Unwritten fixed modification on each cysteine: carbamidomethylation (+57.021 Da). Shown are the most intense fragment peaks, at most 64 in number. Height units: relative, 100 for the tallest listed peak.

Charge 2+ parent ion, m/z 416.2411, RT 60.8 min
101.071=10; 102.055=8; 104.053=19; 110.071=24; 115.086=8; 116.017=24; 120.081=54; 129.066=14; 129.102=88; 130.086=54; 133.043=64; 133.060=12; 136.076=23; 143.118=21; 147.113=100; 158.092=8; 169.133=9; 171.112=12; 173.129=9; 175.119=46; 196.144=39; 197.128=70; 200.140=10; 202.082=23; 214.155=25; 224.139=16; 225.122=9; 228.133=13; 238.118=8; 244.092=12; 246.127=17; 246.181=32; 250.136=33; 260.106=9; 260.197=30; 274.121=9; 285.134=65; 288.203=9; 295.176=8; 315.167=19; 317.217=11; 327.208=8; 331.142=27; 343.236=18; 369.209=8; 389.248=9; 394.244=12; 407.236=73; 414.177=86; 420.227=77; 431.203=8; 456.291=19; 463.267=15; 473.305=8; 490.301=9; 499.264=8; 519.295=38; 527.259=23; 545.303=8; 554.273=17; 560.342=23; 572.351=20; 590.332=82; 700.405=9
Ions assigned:
y1	147.113
y2	260.197
y3	420.227
y4	519.295
y5	590.332
y1-H2O	129.102
y1-NH3	130.086
b2-H2O	224.139
b2-NH3	225.122
b3-H2O	295.176
b4-H2O	394.244
b5-H2O	554.273
a1	101.071
a2	214.155
parent-H2O²⁺	407.236
int. AVC	331.142
immonium C(cam)	133.043
Shortlist:
- QLAVCLK (confidence 0.99)
Formula: C36H66N10O10S | Calculated mass: 830.4684 Da | Precursor error: -0.9 ppm | Explained intensity: 44% | Cleavages seen: 5 of 6 | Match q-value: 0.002 | Protein match: C1GALT1-specific chaperone 1 (C1galt1c1, Q9JMG2) | Position in protein: 220-226 | Order taken from the database: Q1-L2

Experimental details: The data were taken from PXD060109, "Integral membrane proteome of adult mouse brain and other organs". The material is from Mus musculus. Membrane preparations extracted with 100 mM Na2CO3 pH 11, pellets solubilized in ComplexioLyte91, short SDS-PAGE, in-gel tryptic digestion; nanoLC C18 reversed-phase, LTQ Orbitrap XL (also Q Exactive HF-X), label-free quantification. Sample details: genotype: wild type; material: intestine; extract: integral membrane fraction (carbonate-extracted); time: adult. Proteins were subjected to digestion with trypsin.